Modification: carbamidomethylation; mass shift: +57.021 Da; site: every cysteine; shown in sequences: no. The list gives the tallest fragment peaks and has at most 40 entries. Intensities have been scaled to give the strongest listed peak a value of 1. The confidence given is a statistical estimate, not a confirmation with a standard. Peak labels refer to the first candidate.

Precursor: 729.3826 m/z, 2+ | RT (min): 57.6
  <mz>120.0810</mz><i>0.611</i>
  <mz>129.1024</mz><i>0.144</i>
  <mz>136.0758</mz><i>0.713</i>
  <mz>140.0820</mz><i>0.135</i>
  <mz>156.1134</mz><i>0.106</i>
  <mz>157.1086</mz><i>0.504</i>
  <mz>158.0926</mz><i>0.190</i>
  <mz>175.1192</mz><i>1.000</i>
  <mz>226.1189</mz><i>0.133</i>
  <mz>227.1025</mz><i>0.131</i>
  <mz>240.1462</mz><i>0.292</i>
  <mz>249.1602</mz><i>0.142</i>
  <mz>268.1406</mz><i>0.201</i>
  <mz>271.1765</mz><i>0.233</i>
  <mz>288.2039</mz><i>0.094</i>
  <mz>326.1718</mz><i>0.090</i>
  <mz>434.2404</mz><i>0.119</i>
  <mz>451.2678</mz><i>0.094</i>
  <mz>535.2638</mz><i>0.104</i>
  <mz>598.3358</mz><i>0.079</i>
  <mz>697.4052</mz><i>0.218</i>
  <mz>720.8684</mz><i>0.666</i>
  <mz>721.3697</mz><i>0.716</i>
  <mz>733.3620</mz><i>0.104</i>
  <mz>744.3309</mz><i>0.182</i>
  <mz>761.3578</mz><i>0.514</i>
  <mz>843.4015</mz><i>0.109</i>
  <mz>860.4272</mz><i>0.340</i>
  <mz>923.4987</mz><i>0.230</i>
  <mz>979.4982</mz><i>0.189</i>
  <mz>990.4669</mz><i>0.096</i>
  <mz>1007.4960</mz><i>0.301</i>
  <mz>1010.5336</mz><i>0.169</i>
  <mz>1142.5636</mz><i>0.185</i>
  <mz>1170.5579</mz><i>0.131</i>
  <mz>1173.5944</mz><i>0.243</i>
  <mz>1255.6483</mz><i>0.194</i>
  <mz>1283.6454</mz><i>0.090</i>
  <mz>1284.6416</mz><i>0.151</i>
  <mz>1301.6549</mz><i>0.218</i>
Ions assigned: y1+ +R = 175.1192, y2+ +L = 288.2039, y3+ +Y = 451.2678, y4+ +F = 598.3358, y5+ +V = 697.4052, y7+ +PE = 923.4987, y8+ +S = 1010.5336, y9+ +Y = 1173.5944, y10+ +Q = 1301.6549, b4+ = 535.2638, b6+ +PE = 761.3578, b7+ +V = 860.4272, b8+ +F = 1007.4960, b9+ +Y = 1170.5579, b10+ +L = 1283.6454, y1-H2O+ = 157.1086, y1-NH3+ = 158.0926, y2-NH3+ = 271.1765, y3-NH3+ = 434.2404, b2-NH3+ = 268.1406, b6-NH3+ = 744.3309, b7-NH3+ = 843.4015, b8-NH3+ = 990.4669, a6+ = 733.3620, a8+ = 979.4982, a9+ = 1142.5636, a10+ = 1255.6483, parent-NH3++ = 720.8684, internal-PE = 227.1025, internal-PEV = 326.1718, Imm-F = 120.0810, Imm-Y = 136.0758, parent-NH3++ isotope = 721.3697
Possible identities:
#1 RQYSPEVFYLR 99%
Molecular formula: C68H100N18O18
Theoretical neutral mass: 1456.7463 Da
Error: +3.0 ppm
Cleavages seen: 9 of 10
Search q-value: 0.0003
Source protein: Oxidoreductase, NAD-binding (TDE_0408, Q73QN5)
Location: 8-18
Taxon: Treponema denticola
Precursor neutral mass: 1456.751 Da
Residues whose order the peaks leave open: P5-E6

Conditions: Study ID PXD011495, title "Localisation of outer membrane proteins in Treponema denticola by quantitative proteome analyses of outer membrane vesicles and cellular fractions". Sample organism: Treponema denticola ATCC 35405. The sample: strain: ATCC 35405. Proteins were cut into peptides with trypsin. Instrument: Q Exactive; fragmentation: HCD.